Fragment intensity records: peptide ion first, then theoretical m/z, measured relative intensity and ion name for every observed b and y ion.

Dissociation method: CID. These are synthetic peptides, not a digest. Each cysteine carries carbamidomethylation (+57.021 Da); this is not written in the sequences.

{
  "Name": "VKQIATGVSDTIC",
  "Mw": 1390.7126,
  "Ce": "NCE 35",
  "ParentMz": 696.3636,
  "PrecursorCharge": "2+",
  "mzs": [228.171, 292.133, 356.229, 393.180, 399.248, 469.313, 508.207, 540.350, 550.801, 595.239, 607.343, 641.398, 646.829, 751.329, 797.488, 852.377, 884.520, 923.414, 999.547, 1036.498, 1100.595, 1164.557, 1213.679],
  "intensities": [20, 120, 50, 60, 150, 370, 60, 440, 90, 519, 130, 320, 20, 290, 999, 569, 130, 519, 140, 70, 220, 90, 969],
  "ion": ["b2", "y2", "b3", "y3", "b8++", "b4", "y4", "b5", "b11++", "y5", "b12++", "b6", "y12++", "y7", "b8", "y8", "b9", "y9", "b10", "y10", "b11", "y11", "b12"]
}

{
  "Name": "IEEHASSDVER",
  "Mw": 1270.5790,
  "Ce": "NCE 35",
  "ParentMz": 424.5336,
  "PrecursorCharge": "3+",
  "mzs": [175.119, 202.119, 243.134, 255.121, 259.632, 290.640, 303.148, 304.162, 334.156, 346.664, 377.672, 382.183, 403.230, 435.185, 450.712, 484.720, 509.235, 515.233, 518.257, 549.241, 579.755, 580.273, 605.289, 667.305, 692.321, 763.358, 869.364],
  "intensities": [50, 30, 240, 50, 10, 80, 30, 170, 100, 50, 50, 50, 410, 70, 170, 20, 130, 689, 150, 10, 999, 659, 190, 20, 150, 80, 40],
  "ion": ["y1", "y3++", "b2", "b4++", "y4++", "b5++", "y5++", "y2", "b6++", "y6++", "b7++", "y7++", "y3", "b8++", "y8++", "b9++", "b4", "y9++", "y4", "b10++", "y10++", "b5", "y5", "b6", "y6", "y7", "b8"]
}

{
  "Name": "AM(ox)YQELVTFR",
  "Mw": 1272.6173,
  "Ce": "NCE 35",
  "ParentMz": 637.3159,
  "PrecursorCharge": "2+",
  "mzs": [219.080, 318.197, 322.187, 382.143, 382.719, 423.235, 510.202, 522.303, 528.280, 601.797, 752.328, 764.430, 851.397, 892.489, 952.444, 1055.552, 1099.513],
  "intensities": [170, 20, 170, 100, 20, 999, 110, 410, 40, 110, 220, 350, 539, 280, 80, 789, 50],
  "ion": ["b2", "y5++", "y2", "b3", "y6++", "y3", "b4", "y4", "y8++", "y9++", "b6", "y6", "b7", "y7", "b8", "y8", "b9"]
}

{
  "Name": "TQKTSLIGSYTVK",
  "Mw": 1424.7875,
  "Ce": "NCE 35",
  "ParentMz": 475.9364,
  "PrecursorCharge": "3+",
  "mzs": [230.114, 246.181, 299.166, 327.676, 330.190, 347.229, 358.208, 384.219, 386.732, 415.243, 440.761, 459.256, 510.292, 546.288, 590.814, 597.324, 598.848, 654.346, 659.372, 662.877, 767.430, 772.456],
  "intensities": [40, 20, 20, 80, 110, 30, 20, 290, 370, 50, 20, 30, 60, 20, 20, 110, 270, 999, 370, 30, 120, 50],
  "ion": ["b2", "y2", "y5++", "y6++", "b6++", "y3", "b3", "y7++", "b7++", "b8++", "y8++", "b4", "y4", "b5", "b11++", "y5", "y11++", "y6", "b6", "y12++", "y7", "b7"]
}

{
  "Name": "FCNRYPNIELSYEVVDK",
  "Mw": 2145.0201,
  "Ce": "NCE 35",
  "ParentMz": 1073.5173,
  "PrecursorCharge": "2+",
  "mzs": [308.106, 361.208, 460.277, 476.753, 533.250, 541.274, 578.250, 589.319, 597.772, 654.838, 697.830, 703.364, 741.314, 752.383, 779.361, 784.896, 838.366, 839.415, 843.883, 862.946, 893.417, 919.968, 942.951, 952.409, 999.983, 1000.465, 1065.493, 1081.541, 1194.536, 1307.620, 1308.668, 1394.652, 1405.721, 1557.715, 1568.784, 1686.758, 1785.827, 1884.895],
  "intensities": [10, 190, 210, 10, 190, 260, 380, 170, 70, 100, 130, 50, 490, 190, 110, 30, 80, 450, 480, 70, 310, 110, 120, 679, 80, 380, 649, 100, 999, 799, 779, 360, 500, 300, 150, 390, 390, 280],
  "ion": ["b2", "y3", "y4", "y8++", "b8++", "y9++", "b4", "y5", "b9++", "y11++", "b11++", "y12++", "b5", "y6", "b12++", "y13++", "b6", "y7", "b13++", "y14++", "b14++", "y15++", "b15++", "b7", "y16++", "b16++", "b8", "y9", "b9", "b10", "y11", "b11", "y12", "b12", "y13", "b13", "b14", "b15"]
}

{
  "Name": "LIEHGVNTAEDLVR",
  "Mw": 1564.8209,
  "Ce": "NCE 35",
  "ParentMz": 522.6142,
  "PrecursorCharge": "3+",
  "mzs": [175.119, 227.175, 274.187, 316.174, 351.693, 382.208, 387.271, 402.217, 432.732, 459.238, 468.251, 502.298, 508.772, 532.772, 590.286, 631.341, 646.828, 649.367, 670.334, 696.362, 702.378, 763.410, 803.426, 864.457, 917.469, 935.495],
  "intensities": [40, 40, 80, 30, 40, 40, 90, 70, 120, 519, 340, 440, 10, 50, 100, 999, 50, 100, 110, 40, 140, 70, 40, 60, 20, 50],
  "ion": ["y1", "b2", "y2", "y5++", "y6++", "b7++", "y3", "y7++", "b8++", "y8++", "b9++", "y4", "y9++", "b10++", "b11++", "y5", "b12++", "b6", "y12++", "b13++", "y6", "b7", "y7", "b8", "y8", "b9"]
}

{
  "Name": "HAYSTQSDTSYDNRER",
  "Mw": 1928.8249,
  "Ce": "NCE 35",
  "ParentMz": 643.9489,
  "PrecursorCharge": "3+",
  "mzs": [209.103, 287.656, 372.167, 520.741, 574.306, 621.771, 685.800, 736.324, 779.840, 852.396, 861.372, 878.364, 890.364, 896.890, 1040.476, 1356.534],
  "intensities": [70, 70, 20, 250, 50, 40, 20, 50, 260, 80, 999, 40, 60, 460, 20, 20],
  "ion": ["b2", "y4++", "b3", "y8++", "y4", "y10++", "y11++", "y12++", "y13++", "y6", "y14++", "b15++", "b8", "y15++", "y8", "b12"]
}

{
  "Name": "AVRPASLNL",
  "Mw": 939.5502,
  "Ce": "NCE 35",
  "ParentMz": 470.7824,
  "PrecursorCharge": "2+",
  "mzs": [171.113, 212.637, 246.145, 327.214, 348.214, 359.229, 405.235, 446.261, 495.304, 582.336, 614.351, 695.420, 770.452, 809.463],
  "intensities": [20, 30, 180, 300, 60, 50, 999, 30, 70, 120, 250, 380, 50, 180],
  "ion": ["b2", "b4++", "y2", "b3", "b7++", "y3", "b8++", "y4", "b5", "b6", "y6", "b7", "y7", "b8"]
}

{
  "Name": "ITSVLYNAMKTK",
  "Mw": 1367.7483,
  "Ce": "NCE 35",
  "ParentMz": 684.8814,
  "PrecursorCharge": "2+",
  "mzs": [215.139, 248.160, 302.171, 346.692, 376.255, 401.239, 428.223, 484.765, 507.296, 514.324, 534.299, 561.305, 578.333, 611.829, 628.339, 677.387, 692.376, 791.430, 855.439, 862.467, 968.523, 993.507, 1067.592, 1121.602, 1154.624, 1222.650, 1255.672],
  "intensities": [60, 70, 10, 20, 100, 80, 20, 50, 90, 70, 110, 40, 999, 40, 480, 320, 200, 30, 709, 30, 509, 20, 90, 50, 320, 80, 30],
  "ion": ["b2", "y2", "b3", "y6++", "y3", "b4", "y7++", "y8++", "y4", "b5", "y9++", "b10++", "y5", "b11++", "y11++", "b6", "y6", "b7", "y7", "b8", "y8", "b9", "y9", "b10", "y10", "b11", "y11"]
}

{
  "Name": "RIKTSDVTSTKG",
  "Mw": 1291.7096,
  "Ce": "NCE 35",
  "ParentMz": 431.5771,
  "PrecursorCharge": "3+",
  "mzs": [196.611, 199.647, 204.134, 247.134, 250.171, 270.192, 293.687, 296.669, 305.182, 351.201, 354.182, 392.214, 397.698, 398.287, 400.735, 448.222, 451.259, 493.262, 494.775, 499.335, 545.299, 568.812, 586.367, 592.330, 609.346, 701.394, 707.357, 794.389, 800.462, 895.437, 901.510],
  "intensities": [24, 12, 96, 36, 48, 205, 48, 36, 84, 806, 144, 638, 72, 385, 481, 12, 96, 999, 325, 108, 325, 72, 84, 409, 36, 108, 108, 36, 36, 24, 12],
  "ion": ["y4++", "b3++", "y2", "y5++", "b4++", "b2", "b5++", "y6++", "y3", "b6++", "y7++", "y4", "y8++", "b3", "b7++", "y9++", "b8++", "y5", "b9++", "b4", "b10++", "y11++", "b5", "y6", "b11++", "b6", "y7", "y8", "b7", "y9", "b8"]
}

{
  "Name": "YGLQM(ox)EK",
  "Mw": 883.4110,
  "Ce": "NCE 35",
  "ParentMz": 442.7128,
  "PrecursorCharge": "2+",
  "mzs": [147.113, 221.092, 276.155, 332.670, 334.176, 361.181, 423.191, 462.235, 551.249, 609.270, 664.333, 721.355, 738.313],
  "intensities": [70, 509, 70, 250, 190, 20, 330, 80, 639, 50, 769, 999, 90],
  "ion": ["y1", "b2", "y2", "y5++", "b3", "y6++", "y3", "b4", "y4", "b5", "y5", "y6", "b6"]
}

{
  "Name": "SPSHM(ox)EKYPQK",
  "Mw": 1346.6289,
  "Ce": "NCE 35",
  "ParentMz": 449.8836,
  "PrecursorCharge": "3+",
  "mzs": [147.113, 185.092, 268.147, 272.124, 275.171, 278.613, 332.195, 343.134, 372.224, 396.716, 407.182, 409.183, 470.234, 488.713, 535.287, 537.240, 538.763, 556.218, 582.279, 601.269, 630.806, 663.382, 685.261, 792.425, 813.356, 939.460, 976.419],
  "intensities": [40, 131, 20, 20, 20, 10, 20, 10, 424, 50, 71, 71, 111, 81, 141, 50, 212, 20, 999, 293, 151, 20, 40, 10, 20, 10, 10],
  "ion": ["y1", "b2", "y4++", "b3", "y2", "b5++", "y5++", "b6++", "y3", "y6++", "b7++", "b4", "y7++", "b8++", "y4", "b9++", "y8++", "b5", "y9++", "b10++", "y10++", "y5", "b6", "y6", "b7", "y7", "b8"]
}